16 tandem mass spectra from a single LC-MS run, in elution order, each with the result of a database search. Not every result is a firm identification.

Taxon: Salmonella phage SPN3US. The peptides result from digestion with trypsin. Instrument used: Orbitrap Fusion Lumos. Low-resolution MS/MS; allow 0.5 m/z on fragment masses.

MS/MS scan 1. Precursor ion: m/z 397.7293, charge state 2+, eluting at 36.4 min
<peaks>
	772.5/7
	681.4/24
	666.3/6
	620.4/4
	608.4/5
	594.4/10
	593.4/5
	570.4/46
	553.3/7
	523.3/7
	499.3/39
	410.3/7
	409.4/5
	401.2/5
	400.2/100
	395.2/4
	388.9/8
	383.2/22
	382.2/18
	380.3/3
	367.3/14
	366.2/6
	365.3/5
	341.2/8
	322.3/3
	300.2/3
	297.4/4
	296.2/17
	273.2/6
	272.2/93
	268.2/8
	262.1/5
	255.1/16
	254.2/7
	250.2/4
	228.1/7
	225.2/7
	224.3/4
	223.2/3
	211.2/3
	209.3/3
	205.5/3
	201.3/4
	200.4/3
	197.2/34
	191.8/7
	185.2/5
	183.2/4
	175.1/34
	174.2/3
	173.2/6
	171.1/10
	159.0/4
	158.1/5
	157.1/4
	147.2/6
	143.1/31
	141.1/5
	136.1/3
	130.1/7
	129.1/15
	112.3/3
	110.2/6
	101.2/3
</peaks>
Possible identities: {"E[-18.0106]LAVQPR": "strong, 85%", "another sequence or form": "very weak, 15%"}
Interpreted peaks: y1-H2O (157.1); y1-NH3 (158.1); y1 (175.1); a2 (197.2); b2 (225.2); y2-H2O (254.2); y2-NH3 (255.1); a3 (268.2); y2 (272.2); b3 (296.2); a4 (367.3); y3-H2O (382.2); y3-NH3 (383.2); b4 (395.2); y3 (400.2); y3 iso1 (401.2); y4 (499.3); b5 (523.3); y5 (570.4); b6 (620.4)

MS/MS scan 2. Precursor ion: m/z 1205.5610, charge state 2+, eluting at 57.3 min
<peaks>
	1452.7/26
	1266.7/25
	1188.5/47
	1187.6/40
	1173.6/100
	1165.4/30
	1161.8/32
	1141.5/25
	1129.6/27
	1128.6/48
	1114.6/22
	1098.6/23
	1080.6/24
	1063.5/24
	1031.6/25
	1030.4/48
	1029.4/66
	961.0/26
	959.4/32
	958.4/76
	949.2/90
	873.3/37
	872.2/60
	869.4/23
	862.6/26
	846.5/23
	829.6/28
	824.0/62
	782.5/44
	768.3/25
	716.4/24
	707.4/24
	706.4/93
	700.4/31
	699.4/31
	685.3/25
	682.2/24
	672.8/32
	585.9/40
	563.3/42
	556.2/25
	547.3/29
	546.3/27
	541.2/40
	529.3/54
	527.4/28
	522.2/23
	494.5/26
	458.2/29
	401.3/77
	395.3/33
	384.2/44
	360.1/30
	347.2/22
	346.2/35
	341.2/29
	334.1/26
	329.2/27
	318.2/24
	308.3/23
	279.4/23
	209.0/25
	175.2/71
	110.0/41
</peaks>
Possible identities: {"VGSDNLLM[+15.9949]IN[+0.9840]AHVAHDC[+57.0215]TVGNR": "very weak, 35%", "another sequence or form": "moderate, 65%"}
Interpreted peaks: imm. H (110.0); y1 (175.2); y3-NH3 (329.2); b4-H2O (341.2); y3 (346.2); y5 (546.3); b7 (699.4); y6 (706.4); y6 iso1 (707.4); b8 (846.5); y8 (958.4); y9 (1029.4); y9 iso1 (1030.4); y10 (1128.6); y10 iso1 (1129.6); b14 (1452.7)

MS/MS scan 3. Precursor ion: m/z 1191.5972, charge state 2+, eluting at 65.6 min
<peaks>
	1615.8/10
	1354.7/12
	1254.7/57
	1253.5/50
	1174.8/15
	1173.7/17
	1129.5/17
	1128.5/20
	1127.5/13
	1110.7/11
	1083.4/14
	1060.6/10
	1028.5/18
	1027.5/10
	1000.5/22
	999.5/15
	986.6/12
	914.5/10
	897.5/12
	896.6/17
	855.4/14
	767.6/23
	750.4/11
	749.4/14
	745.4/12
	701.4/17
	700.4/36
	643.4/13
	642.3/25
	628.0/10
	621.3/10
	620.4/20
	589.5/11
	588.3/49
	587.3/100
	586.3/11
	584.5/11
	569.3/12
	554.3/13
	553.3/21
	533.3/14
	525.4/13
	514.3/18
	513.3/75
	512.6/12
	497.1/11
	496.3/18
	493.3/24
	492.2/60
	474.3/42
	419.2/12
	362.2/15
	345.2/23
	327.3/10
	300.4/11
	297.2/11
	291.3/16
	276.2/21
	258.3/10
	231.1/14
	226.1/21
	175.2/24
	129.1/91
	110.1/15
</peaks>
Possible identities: {"TDKFKFEMTPETANVEPQIR selected as M+1": "strong, 90%", "TDKFKFEMTPETAN[+0.9840]VEPQIR": "very weak, 5%"}
Deamidation and a 13C precursor both add about 1 Da.
Interpreted peaks, taking the likeliest candidate: y1 (175.2); b3-H2O (327.3); b3 (345.2); b4-H2O (474.3); b4 (492.2); b4 iso1 (493.3); y4-NH3 (496.3); y4 (513.3); y4 iso1 (514.3); b5 (620.4); b5 iso1 (621.3); y5 (642.3); y5 iso1 (643.4); b6-H2O (749.4); b6 (767.6); y7 (855.4); b7 (896.6); b7 iso1 (897.5); a8 (999.5); b8 or y9 (1027.5); y18++ (1083.4); b9-H2O (1110.7); b9 (1128.5); b9 iso1 (1129.5); y11 (1253.5); y12 or b11 (1354.7)

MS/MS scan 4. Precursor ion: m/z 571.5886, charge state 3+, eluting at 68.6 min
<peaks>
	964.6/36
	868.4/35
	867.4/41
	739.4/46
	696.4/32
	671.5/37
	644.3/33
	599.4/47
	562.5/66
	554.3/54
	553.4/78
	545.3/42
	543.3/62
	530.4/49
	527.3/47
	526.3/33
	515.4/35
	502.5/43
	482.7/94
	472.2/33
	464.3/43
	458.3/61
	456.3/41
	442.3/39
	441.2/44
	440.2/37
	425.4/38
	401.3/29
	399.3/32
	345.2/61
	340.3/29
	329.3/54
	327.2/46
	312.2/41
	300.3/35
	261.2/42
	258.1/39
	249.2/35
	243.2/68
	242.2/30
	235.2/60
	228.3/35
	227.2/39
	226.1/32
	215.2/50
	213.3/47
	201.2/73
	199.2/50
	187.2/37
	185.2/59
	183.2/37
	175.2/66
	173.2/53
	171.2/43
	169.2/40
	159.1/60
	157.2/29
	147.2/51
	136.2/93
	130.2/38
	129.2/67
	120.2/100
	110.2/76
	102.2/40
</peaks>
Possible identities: {"QEASEVAEEFQDAMK selected as M+1": "very strong, 99%"}
Interpreted peaks: imm. F (120.2); y1 (147.2); b2 (258.1); y4 (464.3); b5 (545.3); b6 (644.3); y6 (739.4)

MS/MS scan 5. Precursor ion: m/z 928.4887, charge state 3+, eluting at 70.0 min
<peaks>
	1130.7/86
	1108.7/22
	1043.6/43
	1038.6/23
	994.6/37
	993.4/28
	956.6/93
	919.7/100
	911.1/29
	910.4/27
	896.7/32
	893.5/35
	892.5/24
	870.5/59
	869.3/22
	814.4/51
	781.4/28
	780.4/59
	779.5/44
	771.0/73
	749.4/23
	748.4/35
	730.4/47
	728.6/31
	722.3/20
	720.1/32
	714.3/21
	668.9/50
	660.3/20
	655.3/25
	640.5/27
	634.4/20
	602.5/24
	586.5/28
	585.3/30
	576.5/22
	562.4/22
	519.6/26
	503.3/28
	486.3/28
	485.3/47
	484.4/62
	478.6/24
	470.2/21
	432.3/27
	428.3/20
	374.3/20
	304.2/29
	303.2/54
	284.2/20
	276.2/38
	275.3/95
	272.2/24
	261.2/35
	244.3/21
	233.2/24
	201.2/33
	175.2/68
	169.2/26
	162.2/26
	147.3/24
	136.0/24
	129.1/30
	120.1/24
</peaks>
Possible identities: {"LK[+57.0215]EYHAAPALQGFGISSPEQVSAAVR": "weak, 45%", "[+57.0215]-LKEYHAAPALQGFGISSPEQVSAAVR": "very weak, 20%", "LKEYH[+57.0215]AAPALQGFGISSPEQVSAAVR": "very weak, 5%", "another sequence or form": "very weak, 30%"}
Localization is not certain.
Interpreted peaks, taking the likeliest candidate: imm. F (120.1); imm. Y (136.0); y1 (175.2); b3 (428.3); b8++ (484.4); y5 (503.3); b10++ (576.5); y6 (602.5); b11++ (640.5); b12++ (668.9); y7 (730.4); b14++ (771.0); b7 (870.5); y9 (956.6); y20++ (993.4); b9 (1038.6); y10 (1043.6); y11 (1130.7)

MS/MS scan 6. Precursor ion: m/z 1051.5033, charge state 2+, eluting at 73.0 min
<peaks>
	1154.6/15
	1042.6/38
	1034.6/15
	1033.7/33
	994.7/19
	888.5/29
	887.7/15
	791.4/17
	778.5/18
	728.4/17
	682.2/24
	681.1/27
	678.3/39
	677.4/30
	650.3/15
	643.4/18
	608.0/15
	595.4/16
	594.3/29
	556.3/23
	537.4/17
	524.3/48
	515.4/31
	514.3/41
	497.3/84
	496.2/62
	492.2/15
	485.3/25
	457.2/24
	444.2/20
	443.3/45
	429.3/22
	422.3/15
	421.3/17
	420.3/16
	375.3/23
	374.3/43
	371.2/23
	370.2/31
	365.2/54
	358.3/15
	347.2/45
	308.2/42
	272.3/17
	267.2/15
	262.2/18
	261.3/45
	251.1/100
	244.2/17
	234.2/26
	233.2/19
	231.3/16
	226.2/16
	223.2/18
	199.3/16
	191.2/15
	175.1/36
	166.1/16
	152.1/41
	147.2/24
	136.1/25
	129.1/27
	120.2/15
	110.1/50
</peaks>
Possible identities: {"[+42.0106]-HANPC[+57.0215]GVAVSTTILDAYDR": "very weak, 30%", "another sequence or form": "moderate, 70%"}
Interpreted peaks: imm. H (110.1); imm. Y (136.1); a1 (152.1); y1 (175.1); a2 (223.2); b2-H2O (233.2); b2 (251.1); b3-H2O (347.2); b3 (365.2); y4 (524.3); a5 (594.3); b7 (778.5); precursor-H2O++ (1042.6); y10 (1154.6)

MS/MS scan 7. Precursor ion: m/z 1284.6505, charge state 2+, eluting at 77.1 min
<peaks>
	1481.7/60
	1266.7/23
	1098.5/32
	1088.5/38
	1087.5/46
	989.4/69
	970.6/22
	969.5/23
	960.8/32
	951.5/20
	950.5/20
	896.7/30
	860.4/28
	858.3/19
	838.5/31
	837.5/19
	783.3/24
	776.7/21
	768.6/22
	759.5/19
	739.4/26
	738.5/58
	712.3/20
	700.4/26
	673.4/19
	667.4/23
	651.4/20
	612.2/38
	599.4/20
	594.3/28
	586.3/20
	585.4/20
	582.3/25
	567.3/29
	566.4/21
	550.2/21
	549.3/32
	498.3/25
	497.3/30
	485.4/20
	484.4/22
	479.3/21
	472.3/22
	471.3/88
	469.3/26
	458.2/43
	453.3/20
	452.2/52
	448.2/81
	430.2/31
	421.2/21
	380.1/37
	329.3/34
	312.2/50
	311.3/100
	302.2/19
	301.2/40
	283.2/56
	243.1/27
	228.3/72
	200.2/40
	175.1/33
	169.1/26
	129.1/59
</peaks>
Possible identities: {"NLTFNGKPVDPNATFLVATN[+0.9840]NYR selected as M+1": "weak, 50%", "NLTFN[+0.9840]GKPVDPNATFLVATNNYR selected as M+1": "very weak, 35%", "another sequence or form": "very weak, 15%"}
Interpreted peaks, taking the likeliest candidate: y1 (175.1); a2 (200.2); b2 (228.3); a3 (301.2); b3-H2O (311.3); b3 (329.3); y3 (452.2); y3 iso1 (453.3); b4-H2O (458.2); y4-H2O (549.3); y4 (567.3); y5-NH3 (651.4); y7 (838.5); b18++ (950.5); y8 (951.5); y18++ (989.4); y9 (1098.5); y13 (1481.7)

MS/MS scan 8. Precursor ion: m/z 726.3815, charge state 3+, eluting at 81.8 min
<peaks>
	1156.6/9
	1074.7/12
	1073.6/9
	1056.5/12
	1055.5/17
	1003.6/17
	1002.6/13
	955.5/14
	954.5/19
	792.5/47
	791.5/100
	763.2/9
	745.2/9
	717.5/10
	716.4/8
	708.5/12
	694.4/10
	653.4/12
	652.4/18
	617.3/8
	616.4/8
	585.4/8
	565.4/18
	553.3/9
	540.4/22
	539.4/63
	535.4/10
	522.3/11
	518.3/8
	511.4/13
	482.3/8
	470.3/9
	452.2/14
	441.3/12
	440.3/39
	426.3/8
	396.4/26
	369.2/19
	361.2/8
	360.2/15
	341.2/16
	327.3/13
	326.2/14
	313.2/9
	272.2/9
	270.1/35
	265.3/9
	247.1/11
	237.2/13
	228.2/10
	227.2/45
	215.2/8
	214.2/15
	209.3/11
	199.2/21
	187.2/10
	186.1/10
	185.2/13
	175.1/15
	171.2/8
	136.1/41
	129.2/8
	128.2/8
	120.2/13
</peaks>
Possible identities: {"[+43.0058]-LAVNVIPGDVTTYPEYVQR": "moderate, 70%", "another sequence or form": "very weak, 30%"}
Interpreted peaks: imm. Y (136.1); y1 (175.1); y6++ (396.4); b10++ (511.4); b5-H2O (522.3); y4 (565.4); y5 (694.4); y13++ (763.2); y6 (791.5); y6 iso1 (792.5); y7 (954.5); y7 iso1 (955.5); b10-H2O (1003.6); y8 (1055.5); y8 iso1 (1056.5); y9 (1156.6)

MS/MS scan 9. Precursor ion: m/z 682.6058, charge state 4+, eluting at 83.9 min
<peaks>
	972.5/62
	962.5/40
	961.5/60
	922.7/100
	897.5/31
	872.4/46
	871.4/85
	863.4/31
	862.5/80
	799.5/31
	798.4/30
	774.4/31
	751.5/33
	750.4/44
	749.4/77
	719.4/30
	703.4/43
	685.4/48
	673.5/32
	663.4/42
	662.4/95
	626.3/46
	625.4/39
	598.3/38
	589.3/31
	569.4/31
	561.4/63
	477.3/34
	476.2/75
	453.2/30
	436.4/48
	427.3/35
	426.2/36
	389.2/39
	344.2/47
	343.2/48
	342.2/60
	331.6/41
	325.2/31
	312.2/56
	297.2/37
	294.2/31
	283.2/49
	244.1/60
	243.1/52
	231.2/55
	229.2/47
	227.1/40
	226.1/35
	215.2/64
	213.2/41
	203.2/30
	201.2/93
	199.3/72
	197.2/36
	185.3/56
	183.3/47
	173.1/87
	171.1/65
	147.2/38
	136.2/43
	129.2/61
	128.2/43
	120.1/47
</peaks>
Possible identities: {"VTELLDLVGLGDKHDSYPANLSGGQK selected as M+1": "very strong, 99%"}
Interpreted peaks: imm. Y (136.2); y1 (147.2); a2 (173.1); b2 (201.2); y4 (389.2); y5 (476.2); y6 (589.3); y7 (703.4); y8 (774.4); y9 (871.4); y9 iso1 (872.4); y18++ (922.7); y19++ (972.5)

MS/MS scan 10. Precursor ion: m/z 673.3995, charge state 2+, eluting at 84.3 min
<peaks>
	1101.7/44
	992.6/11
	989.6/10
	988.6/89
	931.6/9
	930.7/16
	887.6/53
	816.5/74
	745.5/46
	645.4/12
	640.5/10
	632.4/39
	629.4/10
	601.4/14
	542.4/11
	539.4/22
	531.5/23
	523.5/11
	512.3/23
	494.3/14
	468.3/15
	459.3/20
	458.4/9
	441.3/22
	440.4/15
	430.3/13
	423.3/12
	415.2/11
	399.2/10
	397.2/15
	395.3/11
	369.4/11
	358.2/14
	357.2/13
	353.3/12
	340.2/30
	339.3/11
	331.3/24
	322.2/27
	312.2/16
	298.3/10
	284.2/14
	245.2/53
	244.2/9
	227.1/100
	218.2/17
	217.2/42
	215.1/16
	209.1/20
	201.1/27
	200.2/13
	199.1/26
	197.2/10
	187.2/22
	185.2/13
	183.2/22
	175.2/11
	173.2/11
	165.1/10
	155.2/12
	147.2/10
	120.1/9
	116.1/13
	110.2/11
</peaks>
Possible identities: {"ILMGISTIDIIR selected as M+1": "weak, 40%", "another sequence or form": "weak, 60%"}
Interpreted peaks: y1 (175.2); a2 (199.1); b2-H2O (209.1); b2 (227.1); b3-H2O (340.2); b3 (358.2); b4-H2O (397.2); b4 (415.2); y9++ (494.3); y5 (629.4); y8 (930.7); y8 iso1 (931.6)

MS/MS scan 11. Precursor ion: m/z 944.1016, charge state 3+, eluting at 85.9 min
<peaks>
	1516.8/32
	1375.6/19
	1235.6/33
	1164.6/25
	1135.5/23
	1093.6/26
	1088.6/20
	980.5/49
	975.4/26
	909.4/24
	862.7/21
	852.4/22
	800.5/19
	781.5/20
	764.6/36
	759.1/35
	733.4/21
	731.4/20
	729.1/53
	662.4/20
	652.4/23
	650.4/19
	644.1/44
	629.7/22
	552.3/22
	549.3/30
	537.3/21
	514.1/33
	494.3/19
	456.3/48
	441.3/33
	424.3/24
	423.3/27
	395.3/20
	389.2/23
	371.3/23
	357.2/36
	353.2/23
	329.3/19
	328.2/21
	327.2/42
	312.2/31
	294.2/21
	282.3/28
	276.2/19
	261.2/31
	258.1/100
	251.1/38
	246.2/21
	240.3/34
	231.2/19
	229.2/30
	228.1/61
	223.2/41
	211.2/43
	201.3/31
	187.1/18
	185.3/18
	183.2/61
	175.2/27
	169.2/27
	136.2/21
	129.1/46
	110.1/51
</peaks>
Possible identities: {"GSLVVPEEYAC[+57.0215]QVYVC[+57.0215]DESGMPALR selected as M+1": "strong, 90%"}
Interpreted peaks: imm. Y (136.2); y1 (175.2); b3 (258.1); y5++ (294.2); b4 (357.2); y4 (456.3); y7 (731.4); y9 (975.4); b19++ (1093.6); y10 (1135.5)

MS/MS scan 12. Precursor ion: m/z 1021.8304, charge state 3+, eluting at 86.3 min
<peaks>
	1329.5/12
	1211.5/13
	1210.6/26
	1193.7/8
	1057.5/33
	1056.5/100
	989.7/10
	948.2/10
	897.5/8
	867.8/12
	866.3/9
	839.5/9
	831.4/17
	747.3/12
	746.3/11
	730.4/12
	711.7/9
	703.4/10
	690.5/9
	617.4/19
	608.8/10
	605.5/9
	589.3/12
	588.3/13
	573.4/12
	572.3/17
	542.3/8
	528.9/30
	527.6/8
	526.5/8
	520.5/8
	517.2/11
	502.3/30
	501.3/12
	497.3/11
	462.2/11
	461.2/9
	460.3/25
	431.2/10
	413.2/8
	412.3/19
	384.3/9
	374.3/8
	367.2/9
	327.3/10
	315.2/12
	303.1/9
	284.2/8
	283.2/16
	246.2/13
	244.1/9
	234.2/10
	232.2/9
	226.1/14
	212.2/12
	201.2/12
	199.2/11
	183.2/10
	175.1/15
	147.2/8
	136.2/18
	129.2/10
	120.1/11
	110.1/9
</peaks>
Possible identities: {"ISIGPHC[+57.0215]W[+31.9898]LNPNAELC[+57.0215]IPQTIDAGAAGR": "strong, 85%", "another sequence or form": "very weak, 15%"}
Interpreted peaks: imm. H (110.1); y1 (175.1); b2-H2O (183.2); b2 (201.2); y2 (232.2); y3 (303.1); y4 (374.3); y5 (431.2); y6 (502.3); y11++ (528.9); y7 (617.4); y8 (730.4); y9 (831.4); y23+++ (866.3); b16++ (948.2); y11 (1056.5); y11 iso1 (1057.5); b10-NH3 (1193.7); b10 (1210.6); b10 iso1 (1211.5); y13 (1329.5)

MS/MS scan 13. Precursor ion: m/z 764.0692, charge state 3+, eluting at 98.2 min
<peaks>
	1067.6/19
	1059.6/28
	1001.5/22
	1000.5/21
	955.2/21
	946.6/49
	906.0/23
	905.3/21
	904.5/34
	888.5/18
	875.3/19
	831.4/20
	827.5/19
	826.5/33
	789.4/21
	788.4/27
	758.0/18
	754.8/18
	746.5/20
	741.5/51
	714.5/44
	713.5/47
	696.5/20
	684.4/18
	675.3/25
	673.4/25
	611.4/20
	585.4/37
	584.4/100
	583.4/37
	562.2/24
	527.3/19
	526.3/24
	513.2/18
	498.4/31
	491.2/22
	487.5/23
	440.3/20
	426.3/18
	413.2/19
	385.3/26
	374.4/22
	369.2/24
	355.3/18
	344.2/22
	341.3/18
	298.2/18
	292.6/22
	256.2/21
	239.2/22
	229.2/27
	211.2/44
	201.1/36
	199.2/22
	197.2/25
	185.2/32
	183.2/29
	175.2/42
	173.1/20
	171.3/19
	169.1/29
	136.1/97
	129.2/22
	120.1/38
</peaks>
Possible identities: {"[+42.0106]-ASPSLLDGIVVEYYGTPTPLR": "strong, 85%", "another sequence or form": "very weak, 15%"}
Interpreted peaks: imm. Y (136.1); a2 (173.1); y1 (175.2); b2 (201.1); b3 (298.2); y3 (385.3); b10++ or b5 (498.4); y5 (583.4); b6 (611.4); y6 (684.4); y7 (741.5); y13++ (754.8); y8 (904.5); y8 iso1 (905.3); y9 (1067.6)

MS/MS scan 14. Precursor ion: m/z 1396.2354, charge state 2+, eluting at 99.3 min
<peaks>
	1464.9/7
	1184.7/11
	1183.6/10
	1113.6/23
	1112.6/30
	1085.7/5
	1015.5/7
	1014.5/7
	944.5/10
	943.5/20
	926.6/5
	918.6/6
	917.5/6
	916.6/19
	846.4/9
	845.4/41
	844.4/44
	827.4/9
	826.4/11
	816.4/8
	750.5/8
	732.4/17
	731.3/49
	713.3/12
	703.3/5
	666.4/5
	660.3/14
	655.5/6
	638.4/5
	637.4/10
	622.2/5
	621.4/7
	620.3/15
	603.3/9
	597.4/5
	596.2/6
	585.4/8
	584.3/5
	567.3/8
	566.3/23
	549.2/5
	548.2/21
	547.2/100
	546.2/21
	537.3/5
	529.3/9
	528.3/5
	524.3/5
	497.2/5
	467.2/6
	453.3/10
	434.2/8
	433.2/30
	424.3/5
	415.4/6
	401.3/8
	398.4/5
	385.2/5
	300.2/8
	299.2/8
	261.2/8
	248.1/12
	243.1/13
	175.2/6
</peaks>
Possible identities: {"[+42.0106]-FAGDLGQLVAAQNPALAPVAGQIPSDTK": "strong, 90%"}
Interpreted peaks: b2-H2O (243.1); y2 (248.1); b2 (261.2); b4 (433.2); b4 iso1 (434.2); b5-H2O (528.3); y5-H2O (529.3); b5 (546.2); y5 (547.2); y5 iso1 (548.2); b6-H2O (585.4); b6 (603.3); y6 (660.3); a7 (703.3); b7-H2O (713.3); b7 (731.3); b7 iso1 (732.4); a8 (816.4); b8-H2O (826.4); b8 (844.4); y9 (916.6); y9 iso1 (917.5); b9 (943.5); b9 iso1 (944.5); b10 (1014.5); y10 (1015.5); b11 (1085.7); y11 (1112.6); y11 iso1 (1113.6); y12 (1183.6)

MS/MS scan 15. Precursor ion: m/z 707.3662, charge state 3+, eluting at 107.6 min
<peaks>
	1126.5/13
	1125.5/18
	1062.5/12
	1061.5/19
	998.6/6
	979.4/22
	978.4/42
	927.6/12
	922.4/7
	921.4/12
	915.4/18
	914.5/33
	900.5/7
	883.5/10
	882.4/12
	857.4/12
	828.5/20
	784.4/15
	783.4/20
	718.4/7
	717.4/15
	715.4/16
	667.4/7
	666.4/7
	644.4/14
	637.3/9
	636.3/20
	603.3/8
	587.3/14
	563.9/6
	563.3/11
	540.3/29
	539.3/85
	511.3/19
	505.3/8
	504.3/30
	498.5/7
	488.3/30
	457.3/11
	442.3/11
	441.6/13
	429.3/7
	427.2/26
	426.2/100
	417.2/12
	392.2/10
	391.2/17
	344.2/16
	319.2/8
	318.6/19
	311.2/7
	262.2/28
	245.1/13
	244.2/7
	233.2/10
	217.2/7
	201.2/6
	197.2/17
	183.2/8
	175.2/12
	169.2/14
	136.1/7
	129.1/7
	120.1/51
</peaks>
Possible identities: {"[+26.0157]-VANDLPFVLFGGM[+15.9949]NVLESR": "strong, 90%"}
Interpreted peaks: imm. F (120.1); a2 (169.2); y1 (175.2); b2 (197.2); y2-H2O (244.2); y2-NH3 (245.1); y2 (262.2); b3 (311.2); y3 (391.2); b4 (426.2); b4 iso1 (427.2); b9++ (498.5); y4 (504.3); y4 iso1 (505.3); a5 (511.3); b5 (539.3); b5 iso1 (540.3); y10++ (563.3); y5 (603.3); b6 (636.3); b6 iso1 (637.3); y6 (717.4); y6 iso1 (718.4); b7 (783.4); b8 (882.4); y8 (921.4); y8 iso1 (922.4); y9 (978.4); y9 iso1 (979.4); y10 (1125.5); y10 iso1 (1126.5)

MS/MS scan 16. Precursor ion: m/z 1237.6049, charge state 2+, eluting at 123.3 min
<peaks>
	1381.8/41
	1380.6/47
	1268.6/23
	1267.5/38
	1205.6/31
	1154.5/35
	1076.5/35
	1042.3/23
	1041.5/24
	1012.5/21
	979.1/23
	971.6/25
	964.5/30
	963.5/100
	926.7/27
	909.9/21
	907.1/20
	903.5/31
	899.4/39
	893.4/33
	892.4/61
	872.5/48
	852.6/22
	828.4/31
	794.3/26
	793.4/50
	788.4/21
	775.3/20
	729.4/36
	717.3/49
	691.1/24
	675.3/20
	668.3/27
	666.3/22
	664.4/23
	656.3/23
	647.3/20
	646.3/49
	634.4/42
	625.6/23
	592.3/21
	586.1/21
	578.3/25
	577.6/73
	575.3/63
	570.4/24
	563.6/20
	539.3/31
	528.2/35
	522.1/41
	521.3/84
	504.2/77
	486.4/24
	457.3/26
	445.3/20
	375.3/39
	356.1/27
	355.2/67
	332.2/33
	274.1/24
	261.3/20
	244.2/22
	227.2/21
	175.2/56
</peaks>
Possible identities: {"LDIDAAGVGEAAEAPAMTPHHFPR selected as M+1": "weak, 45%", "another sequence or form": "weak, 55%"}
Interpreted peaks: y1 (175.2); b4 (457.3); b5 (528.2); b7 (656.3); y5-H2O (675.3); b11 (1012.5); b15 (1380.6); b15 iso1 (1381.8)